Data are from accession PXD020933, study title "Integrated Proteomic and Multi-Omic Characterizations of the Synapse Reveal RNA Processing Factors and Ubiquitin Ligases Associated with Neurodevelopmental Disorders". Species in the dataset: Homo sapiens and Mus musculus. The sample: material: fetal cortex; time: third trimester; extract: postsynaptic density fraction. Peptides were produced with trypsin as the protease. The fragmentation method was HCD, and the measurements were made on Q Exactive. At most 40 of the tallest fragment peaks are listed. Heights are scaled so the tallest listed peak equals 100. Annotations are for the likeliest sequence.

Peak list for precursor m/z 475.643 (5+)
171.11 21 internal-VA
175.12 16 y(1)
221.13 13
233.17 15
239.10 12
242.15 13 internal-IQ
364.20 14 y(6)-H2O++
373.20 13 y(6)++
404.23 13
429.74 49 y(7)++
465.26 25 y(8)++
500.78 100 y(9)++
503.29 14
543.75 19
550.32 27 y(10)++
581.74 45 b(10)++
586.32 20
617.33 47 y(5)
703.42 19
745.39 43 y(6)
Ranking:
#1 STDHPKYSDMIVAAIQAEKNR (confidence 0.90)
Modifications: none | Elemental formula: C101H164N30O34S | Share of listed intensity explained: 77% | Cleavages seen: 8 of 20 | Observed mass: 2373.179 Da | Stretches of unproven order: S1-M10, A17-N20